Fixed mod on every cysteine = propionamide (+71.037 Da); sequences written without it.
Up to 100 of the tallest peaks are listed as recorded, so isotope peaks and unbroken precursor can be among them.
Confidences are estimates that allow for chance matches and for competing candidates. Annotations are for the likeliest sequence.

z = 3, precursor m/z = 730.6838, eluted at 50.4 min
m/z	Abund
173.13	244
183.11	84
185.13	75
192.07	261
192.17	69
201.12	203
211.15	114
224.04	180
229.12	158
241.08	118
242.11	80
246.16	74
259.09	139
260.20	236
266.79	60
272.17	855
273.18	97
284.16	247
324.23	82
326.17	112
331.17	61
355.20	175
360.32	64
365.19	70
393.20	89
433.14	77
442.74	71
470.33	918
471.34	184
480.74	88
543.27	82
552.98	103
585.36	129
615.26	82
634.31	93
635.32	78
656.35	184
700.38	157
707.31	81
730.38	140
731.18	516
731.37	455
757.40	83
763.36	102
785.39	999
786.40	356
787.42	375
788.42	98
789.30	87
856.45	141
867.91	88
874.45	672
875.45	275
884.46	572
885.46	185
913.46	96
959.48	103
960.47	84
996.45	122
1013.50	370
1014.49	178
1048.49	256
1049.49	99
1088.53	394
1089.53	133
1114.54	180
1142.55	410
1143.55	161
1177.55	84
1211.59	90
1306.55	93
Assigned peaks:
ion	m/z
internal AL	185.13
internal EV-28	201.12
internal PI	211.15
internal EV	229.12
internal EE-18	241.08
internal EE	259.09
y2	260.20
internal PII	324.23
internal DPI	326.17
b6^2	393.20
internal EEC	433.14
b7^2	442.74
y4	470.33
y4 13C	471.34
b4	543.27
y5	585.36
b5	656.35
y6	700.38
a6	757.40
b6	785.39
b6 13C	786.40
y7	787.42
y7 13C	788.42
y8-18	856.45
y8	874.45
y8 13C	875.45
b7	884.46
b8	1013.50
y9	1048.49
y9 13C	1049.49
b9	1142.55
b9 13C	1143.55
y10	1177.55
Possible sequences: {"WREALEVEECSSDDPIIK": "confident, 99%"}
Modified residues: only the fixed ones
Intensity explained: 57%
Cleavages seen: 12 of 17
Protein: E3 ubiquitin-protein ligase Praja-2 (Pja2, Q80U04)
Species: Mus musculus

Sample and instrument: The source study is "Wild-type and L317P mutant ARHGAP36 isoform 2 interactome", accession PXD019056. Sample organism: Mus musculus. Conditions of this sample: strain: NIH-3T3; material: fibroblast cells; treatment: retroviral transduction of ARHGAP36-LAP; time: 24 hours after transduction; medium: DMEM with 10% calf serum; extract: LAP tandem affinity purification (anti-GFP and S-protein beads), on-bead digest. Digestion enzyme: trypsin.